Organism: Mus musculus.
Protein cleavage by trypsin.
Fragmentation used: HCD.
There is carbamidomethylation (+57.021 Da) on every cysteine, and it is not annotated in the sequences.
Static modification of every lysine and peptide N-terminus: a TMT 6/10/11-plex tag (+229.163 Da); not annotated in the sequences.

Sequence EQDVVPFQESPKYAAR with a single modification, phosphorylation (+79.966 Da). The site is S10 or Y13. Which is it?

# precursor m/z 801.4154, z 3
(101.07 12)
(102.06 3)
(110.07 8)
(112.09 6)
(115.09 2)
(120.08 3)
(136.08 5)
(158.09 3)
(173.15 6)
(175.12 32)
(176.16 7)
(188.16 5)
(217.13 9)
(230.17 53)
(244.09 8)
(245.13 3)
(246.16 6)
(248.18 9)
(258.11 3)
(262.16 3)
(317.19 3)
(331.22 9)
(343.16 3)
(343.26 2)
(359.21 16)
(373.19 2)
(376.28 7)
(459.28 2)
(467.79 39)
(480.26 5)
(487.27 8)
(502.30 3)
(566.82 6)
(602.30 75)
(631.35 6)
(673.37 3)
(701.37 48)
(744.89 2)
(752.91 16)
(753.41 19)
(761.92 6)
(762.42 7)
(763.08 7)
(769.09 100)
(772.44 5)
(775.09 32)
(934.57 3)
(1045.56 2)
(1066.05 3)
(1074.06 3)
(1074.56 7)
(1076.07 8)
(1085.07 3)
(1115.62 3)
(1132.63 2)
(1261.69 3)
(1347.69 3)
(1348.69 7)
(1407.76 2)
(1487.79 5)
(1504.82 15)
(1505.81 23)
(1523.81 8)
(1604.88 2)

y6++ at 467.79, y4 at 480.26 and y6 at 934.57 can be matched with the modification on S10, but not with it on Y13. The modification resides on S10; written in full, EQDVVPFQES[Phospho]PKYAAR.

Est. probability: 99%
Labelled peaks:
y1 +R	175.12
y2 +A	246.16
y3 +A	317.19
y4 +Y	480.26
y6 +PK	934.57
y6++	467.79
b1 +E	359.21
b2 +Q	487.27
b3 +D	602.30
b4 +V	701.37
y1-NH3	158.09
y7-H3PO4++	502.30
y8-H3PO4	1132.63
y8-H3PO4++	566.82
y10-H3PO4	1407.76
y11-H3PO4	1504.82
y11-H3PO4++	752.91
a1	331.22
a2	459.28
a4	673.37
int(PF-CO)	217.13
int(QD)	244.09
int(PF)	245.13
int(QE)	258.11
int(QDV)	343.16
int(PFQ)	373.19
immonium Q	101.07
immonium E	102.06
immonium R-NH3	112.09
immonium F	120.08
immonium Y	136.08
tag ion	230.17
y11-H3PO4++ isotope	753.41
y11-H3PO4 isotope	1505.81